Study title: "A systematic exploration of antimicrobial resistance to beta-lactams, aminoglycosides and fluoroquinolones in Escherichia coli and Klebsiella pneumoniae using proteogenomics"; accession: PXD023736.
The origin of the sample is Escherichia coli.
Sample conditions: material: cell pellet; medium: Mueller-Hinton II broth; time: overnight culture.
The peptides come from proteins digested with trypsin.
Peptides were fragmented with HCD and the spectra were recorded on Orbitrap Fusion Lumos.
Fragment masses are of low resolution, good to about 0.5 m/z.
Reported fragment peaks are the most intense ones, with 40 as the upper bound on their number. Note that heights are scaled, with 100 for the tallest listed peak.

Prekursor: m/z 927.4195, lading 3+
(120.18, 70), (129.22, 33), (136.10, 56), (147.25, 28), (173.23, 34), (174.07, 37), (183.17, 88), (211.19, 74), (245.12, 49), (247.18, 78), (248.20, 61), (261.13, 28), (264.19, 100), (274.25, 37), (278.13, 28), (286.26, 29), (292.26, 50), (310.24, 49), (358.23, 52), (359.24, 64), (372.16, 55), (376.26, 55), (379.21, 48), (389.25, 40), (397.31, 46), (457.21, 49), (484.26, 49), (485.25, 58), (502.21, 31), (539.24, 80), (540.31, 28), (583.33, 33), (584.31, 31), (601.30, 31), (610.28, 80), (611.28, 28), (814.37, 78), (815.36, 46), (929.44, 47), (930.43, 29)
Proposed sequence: QYPIVSIEDGLDESDW[Trp->Kynurenin]DGFAYQTK
Estimated probability: 75%
Precursor neutral mass: 2779.237 Da
Identified fragments: 147.25 = y1; 376.26 = y3; 539.24 = y4; 610.28 = y5; 814.37 = y7; 929.44 = y8; 292.26 = b2; 389.25 = b3; 502.21 = b4; 601.30 = b5; 129.22 = y1-H2O; 264.19 = a2; 120.18 = Imm-F; 136.10 = Imm-Y; 540.31 = y4 isotope; 611.28 = y5 isotope; 815.36 = y7 isotope